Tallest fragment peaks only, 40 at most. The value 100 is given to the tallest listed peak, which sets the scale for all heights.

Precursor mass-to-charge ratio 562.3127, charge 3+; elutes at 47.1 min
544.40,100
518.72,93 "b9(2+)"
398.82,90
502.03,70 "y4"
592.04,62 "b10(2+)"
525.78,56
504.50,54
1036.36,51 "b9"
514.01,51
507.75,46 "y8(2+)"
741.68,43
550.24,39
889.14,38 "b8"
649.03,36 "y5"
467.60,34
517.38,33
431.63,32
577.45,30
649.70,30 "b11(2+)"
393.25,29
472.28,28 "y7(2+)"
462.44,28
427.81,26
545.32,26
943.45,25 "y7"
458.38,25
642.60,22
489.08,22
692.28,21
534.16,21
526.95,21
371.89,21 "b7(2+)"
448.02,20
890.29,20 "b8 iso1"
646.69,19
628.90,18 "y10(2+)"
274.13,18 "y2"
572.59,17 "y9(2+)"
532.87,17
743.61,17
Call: VKVTNEAFFFDLVR (confidence 0.99)
Precursor error: +10.6 ppm
From protein: Ribosomal RNA small subunit methyltransferase A (rsmA, A0A2T5IPB5)
Observed mass: 1683.916 Da
Residues whose order the peaks leave open: V1-T4, V13-R14

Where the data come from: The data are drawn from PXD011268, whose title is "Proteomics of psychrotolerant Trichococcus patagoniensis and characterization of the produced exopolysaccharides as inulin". organism=Trichococcus patagoniensis. The sample: strain: DSM 18806T; material: cells; treatment: growth at 0 °C; extract: French press lysate, in-gel tryptic digest; fraction: gel slice d. Proteolysis was carried out with trypsin. Tandem mass spectra were obtained on LTQ Orbitrap by means of CID fragmentation. Fragment tolerance: 0.5 m/z.